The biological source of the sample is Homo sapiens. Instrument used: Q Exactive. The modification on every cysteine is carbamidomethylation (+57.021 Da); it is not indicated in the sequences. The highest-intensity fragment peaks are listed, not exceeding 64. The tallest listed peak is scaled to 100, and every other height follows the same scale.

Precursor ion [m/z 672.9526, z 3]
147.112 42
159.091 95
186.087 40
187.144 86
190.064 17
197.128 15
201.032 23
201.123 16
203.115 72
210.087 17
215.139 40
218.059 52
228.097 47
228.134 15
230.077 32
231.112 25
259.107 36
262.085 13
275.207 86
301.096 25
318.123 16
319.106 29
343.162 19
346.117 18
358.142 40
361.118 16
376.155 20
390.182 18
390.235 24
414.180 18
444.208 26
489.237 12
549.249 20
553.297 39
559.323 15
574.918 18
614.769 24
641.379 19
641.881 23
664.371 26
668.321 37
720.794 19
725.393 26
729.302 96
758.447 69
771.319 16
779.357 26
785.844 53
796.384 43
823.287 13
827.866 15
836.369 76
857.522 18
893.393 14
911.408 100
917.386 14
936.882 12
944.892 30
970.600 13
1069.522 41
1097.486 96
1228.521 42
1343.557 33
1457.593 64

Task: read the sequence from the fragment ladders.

Neutral mass 2015.836 Da (precursor m/z 672.9526, 3+).

Stepping through the y ions from the C-terminus, beginning from water plus a proton (19.018):
y1 147.112: +128.094 = K
y2 275.207: +128.095 = K
y3 390.235: +115.028 = D
y4 553.297: +163.062 = Y
y5 668.321: +115.024 = D
y6 796.384: +128.063 = Q
y7 911.408: +115.024 = D
y8 1097.486: +186.078 = W
y9 1228.521: +131.035 = M
y10 1343.557: +115.036 = D
y11 1457.593: +114.036 = N
Remaining mass between the last y ion and MH+: 559.25 = a gap, left open

Start at 1.007 (a proton) and follow the b series from the N-terminus:
b? 186.087: +185.080 = a gap that could be A + N, or G + Q
b? 346.117: +160.030 = C(+57.02)

Given the precursor mass, the b ion at 346.117 and the y ion at 1457.593 break bonds that are 214.14 apart: a gap that could be L/I + T

The steps fix <gap 185.080>C<gap 214.14>NDMWDQDYDKK, where a mass stands for residues that they leave open.

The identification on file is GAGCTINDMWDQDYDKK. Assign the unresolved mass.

185.080 Da is GAG, whose residues add up to 185.080.
214.14 Da is TI, whose residues add up to 214.132.
The peptide's calculated mass is 2015.835 Da.

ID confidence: very high, 99%
Annotated peaks:
911.408,y7
729.302,y11^2+
1097.486,y8
159.091,immonium W
187.144,int TI-CO
275.207,y2
836.369,y13^2+
1457.593,y11
785.844,y12^2+
218.059,int GC
796.384,y6
147.112,y1
1228.521,y9
215.139,int TI
186.087,b3
553.297,y4
668.321,y5
1343.557,y10
230.077,int ND
944.892,y15^2+
319.106,int GCT
444.208,int TIND
779.357,y6-NH3
301.096,int GCT-H2O
614.769,y9^2+
390.235,y3
549.249,y8^2+
343.162,int IND
720.794,y11-NH3^2+
390.182,y6-NH3^2+
346.117,b4
190.064,int GC-CO
361.118,int NDM
318.123,a4
228.134,int IN
197.128,int TI-H2O
893.393,y7-H2O
262.085,int CT